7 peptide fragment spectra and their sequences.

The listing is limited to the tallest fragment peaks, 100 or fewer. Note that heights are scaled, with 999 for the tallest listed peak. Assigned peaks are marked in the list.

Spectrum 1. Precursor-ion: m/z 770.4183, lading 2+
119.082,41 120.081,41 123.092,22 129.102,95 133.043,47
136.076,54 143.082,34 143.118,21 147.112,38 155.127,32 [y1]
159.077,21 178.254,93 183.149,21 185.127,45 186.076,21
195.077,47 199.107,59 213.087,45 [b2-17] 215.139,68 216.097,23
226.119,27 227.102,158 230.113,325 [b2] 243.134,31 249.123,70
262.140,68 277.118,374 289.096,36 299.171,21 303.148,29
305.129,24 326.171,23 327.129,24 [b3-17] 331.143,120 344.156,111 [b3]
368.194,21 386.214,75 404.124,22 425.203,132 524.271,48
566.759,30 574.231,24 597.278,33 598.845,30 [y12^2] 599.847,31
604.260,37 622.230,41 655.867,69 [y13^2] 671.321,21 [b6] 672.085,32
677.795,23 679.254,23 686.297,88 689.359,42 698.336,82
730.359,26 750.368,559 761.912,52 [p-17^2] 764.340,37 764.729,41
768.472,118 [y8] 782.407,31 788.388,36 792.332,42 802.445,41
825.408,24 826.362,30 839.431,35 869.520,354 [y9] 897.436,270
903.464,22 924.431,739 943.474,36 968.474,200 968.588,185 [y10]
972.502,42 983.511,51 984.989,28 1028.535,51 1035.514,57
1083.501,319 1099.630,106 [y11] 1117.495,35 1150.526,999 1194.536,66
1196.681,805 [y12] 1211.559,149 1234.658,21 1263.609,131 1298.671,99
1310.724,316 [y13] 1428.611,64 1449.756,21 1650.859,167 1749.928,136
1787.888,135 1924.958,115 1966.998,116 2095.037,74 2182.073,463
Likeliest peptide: TQNPMVTGTSVLGVK[Label:13C(6)15N(2)] (99%)
Share of listed intensity explained: 24%; Residues whose order the peaks leave open: T1-Q2, G8-V14

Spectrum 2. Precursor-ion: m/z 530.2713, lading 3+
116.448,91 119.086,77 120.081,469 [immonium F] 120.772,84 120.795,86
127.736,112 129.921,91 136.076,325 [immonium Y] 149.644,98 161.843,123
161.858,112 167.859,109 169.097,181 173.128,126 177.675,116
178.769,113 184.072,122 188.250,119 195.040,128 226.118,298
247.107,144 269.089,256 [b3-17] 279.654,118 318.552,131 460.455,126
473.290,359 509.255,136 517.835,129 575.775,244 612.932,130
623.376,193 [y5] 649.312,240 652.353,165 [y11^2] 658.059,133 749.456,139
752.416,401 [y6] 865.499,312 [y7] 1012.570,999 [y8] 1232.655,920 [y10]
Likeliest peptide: NNGAGYFLEHLAFK[Label:13C(6)15N(2)] (90%)
Share of listed intensity explained: 49%; Residues whose order the peaks leave open: N1-G3, G5-Y6, H10-K14

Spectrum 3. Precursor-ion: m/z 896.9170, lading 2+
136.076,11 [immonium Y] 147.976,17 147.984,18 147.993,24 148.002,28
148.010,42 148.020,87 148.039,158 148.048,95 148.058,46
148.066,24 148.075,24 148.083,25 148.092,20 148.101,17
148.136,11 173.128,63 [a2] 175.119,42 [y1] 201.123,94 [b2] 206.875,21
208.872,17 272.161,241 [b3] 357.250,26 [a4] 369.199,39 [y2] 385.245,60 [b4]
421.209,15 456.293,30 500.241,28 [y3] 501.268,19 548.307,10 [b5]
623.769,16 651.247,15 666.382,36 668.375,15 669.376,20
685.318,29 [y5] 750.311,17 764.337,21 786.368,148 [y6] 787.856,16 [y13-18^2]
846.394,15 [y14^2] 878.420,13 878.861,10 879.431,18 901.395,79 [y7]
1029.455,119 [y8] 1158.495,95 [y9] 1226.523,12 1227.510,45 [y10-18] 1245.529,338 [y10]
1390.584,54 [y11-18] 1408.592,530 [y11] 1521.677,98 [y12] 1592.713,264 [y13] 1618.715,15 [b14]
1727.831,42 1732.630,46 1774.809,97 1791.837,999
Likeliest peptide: TVAIYSEQDTGQMH[Carbamidomethyl]R (90%)
Share of listed intensity explained: 54%; Residues whose order the peaks leave open: G11-Q12

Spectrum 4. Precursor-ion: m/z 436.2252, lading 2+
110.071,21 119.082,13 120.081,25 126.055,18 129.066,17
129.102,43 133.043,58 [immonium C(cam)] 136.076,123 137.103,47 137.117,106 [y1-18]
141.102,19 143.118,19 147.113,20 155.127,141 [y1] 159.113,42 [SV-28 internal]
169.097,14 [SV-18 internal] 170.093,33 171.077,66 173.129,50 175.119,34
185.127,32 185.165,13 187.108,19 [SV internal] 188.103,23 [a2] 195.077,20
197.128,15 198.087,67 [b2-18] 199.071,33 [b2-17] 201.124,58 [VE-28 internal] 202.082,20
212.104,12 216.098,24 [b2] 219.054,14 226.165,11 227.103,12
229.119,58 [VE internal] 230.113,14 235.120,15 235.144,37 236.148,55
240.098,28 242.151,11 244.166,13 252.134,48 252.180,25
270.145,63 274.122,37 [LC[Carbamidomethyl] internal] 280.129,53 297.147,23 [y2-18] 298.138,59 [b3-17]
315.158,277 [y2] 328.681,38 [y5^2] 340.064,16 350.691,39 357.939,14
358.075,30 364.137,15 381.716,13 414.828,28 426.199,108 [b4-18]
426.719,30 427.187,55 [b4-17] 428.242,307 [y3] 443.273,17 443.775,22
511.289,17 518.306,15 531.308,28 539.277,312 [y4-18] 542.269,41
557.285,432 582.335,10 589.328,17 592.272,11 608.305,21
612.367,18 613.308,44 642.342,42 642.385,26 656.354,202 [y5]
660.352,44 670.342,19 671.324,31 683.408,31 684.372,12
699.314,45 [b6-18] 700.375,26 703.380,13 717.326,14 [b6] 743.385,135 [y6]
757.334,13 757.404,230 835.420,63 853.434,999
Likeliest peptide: QSVELC[Carbamidomethyl]K[Label:13C(6)15N(2)] (98%)
Share of listed intensity explained: 39%; Residues whose order the peaks leave open: V3-E4

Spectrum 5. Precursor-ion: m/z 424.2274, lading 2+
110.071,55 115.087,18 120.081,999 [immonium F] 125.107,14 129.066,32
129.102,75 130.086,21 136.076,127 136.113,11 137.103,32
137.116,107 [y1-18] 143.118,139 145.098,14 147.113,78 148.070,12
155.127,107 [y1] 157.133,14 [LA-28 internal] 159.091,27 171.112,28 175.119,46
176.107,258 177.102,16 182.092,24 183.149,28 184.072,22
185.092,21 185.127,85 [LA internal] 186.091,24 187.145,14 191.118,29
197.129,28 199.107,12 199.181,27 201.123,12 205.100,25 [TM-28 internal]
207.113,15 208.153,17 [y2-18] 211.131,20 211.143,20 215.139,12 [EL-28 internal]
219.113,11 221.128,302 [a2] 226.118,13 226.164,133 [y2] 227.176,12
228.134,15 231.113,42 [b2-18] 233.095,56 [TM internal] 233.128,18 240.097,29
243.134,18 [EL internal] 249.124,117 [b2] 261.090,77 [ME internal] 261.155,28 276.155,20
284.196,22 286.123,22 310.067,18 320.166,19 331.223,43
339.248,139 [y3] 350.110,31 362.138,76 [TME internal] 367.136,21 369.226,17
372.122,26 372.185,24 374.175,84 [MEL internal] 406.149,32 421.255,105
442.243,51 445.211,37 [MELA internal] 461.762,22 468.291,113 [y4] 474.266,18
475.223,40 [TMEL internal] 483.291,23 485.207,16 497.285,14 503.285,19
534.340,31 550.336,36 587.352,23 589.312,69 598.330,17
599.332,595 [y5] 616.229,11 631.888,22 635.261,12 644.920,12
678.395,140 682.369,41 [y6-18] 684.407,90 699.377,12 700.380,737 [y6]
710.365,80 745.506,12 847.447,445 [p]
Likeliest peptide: FTMELAK[Label:13C(6)15N(2)] (99%)
Share of listed intensity explained: 63%; Residues whose order the peaks leave open: none

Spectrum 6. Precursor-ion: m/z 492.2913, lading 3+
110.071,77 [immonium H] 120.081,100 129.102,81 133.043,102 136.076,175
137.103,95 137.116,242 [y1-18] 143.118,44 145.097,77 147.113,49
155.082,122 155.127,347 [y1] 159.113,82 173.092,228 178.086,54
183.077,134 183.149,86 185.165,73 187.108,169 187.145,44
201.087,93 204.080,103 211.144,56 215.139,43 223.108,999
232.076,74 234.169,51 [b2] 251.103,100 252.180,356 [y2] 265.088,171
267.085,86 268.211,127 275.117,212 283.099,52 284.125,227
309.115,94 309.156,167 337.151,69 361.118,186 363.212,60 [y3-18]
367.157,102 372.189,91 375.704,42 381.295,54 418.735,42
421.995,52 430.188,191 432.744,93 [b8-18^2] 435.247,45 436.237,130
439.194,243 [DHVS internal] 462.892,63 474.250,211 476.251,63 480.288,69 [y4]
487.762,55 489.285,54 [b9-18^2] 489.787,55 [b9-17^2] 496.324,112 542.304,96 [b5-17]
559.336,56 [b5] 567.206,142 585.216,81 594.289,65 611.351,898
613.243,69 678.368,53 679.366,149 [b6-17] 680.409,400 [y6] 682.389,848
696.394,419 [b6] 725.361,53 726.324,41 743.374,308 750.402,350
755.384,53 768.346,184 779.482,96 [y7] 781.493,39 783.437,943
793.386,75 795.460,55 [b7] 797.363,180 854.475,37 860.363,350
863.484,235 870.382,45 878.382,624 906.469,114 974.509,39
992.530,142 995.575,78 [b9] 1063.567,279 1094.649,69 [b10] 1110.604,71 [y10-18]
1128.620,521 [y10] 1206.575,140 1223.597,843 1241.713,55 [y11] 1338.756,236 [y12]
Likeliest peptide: K[Label:13C(6)15N(2)]PLPDHVSIVEPK[Label:13C(6)15N(2)] (99%)
Share of listed intensity explained: 23%; Residues whose order the peaks leave open: P4-D5, S8-I9

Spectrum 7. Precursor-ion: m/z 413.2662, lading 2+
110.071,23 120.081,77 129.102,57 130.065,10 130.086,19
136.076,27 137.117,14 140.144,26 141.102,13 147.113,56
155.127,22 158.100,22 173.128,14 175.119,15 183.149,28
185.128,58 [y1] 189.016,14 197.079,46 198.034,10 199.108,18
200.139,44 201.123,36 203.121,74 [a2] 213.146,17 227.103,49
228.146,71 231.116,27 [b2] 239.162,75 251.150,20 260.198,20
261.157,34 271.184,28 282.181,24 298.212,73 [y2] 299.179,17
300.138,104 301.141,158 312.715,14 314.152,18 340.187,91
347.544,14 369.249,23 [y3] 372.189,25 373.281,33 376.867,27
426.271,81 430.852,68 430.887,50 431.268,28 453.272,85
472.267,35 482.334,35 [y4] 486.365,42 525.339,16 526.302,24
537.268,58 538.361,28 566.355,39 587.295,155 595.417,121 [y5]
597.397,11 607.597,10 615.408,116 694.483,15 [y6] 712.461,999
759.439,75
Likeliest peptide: MVLIALR[Label:13C(6)15N(4)] (90%)
Share of listed intensity explained: 11%; Residues whose order the peaks leave open: none

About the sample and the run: This one is from Homo sapiens. Digestion enzyme: trypsin. Source instrument: Orbitrap Fusion Lumos. Fragment m/z values are singly charged equivalents where a charge could be assigned, and as recorded otherwise.